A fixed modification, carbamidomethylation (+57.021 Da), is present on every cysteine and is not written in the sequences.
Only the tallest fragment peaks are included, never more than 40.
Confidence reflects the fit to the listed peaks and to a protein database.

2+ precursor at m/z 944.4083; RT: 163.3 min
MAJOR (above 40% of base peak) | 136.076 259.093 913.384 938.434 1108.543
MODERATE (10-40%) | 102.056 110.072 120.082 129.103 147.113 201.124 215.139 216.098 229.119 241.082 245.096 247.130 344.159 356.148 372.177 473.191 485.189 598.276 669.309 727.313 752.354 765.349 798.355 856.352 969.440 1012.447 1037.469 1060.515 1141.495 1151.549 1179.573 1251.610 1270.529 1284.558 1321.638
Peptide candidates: {"EEIPEEELAEDVEEID": "good, 90%"}
PTMs: none
Calculated mass: 1886.8157 Da
Error: -7.2 ppm
Share of listed intensity explained: 43%
Bonds covered: 8 of 15
Specificity: one end was not made by the enzyme
Labelled peaks: 247.130 [y2]; 259.093 [b2]; 372.177 [b3]; 598.276 [b5]; 727.313 [b6]; 856.352 [b7]; 969.440 [b8]; 1284.558 [b11]; 229.119 [y2-H2O]; 241.082 [b2-H2O]; 102.056 [a1]; 356.148 [internal PEE]; 473.191 [internal EDVE]; 485.189 [internal PEEE]; 669.309 [internal PEEELA]

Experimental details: Recorded for this sample: organism: Gallus gallus; fraction: high-pH fraction 7. Proteins were subjected to digestion with trypsin. Precursors were fragmented using HCD; instrument: Q Exactive.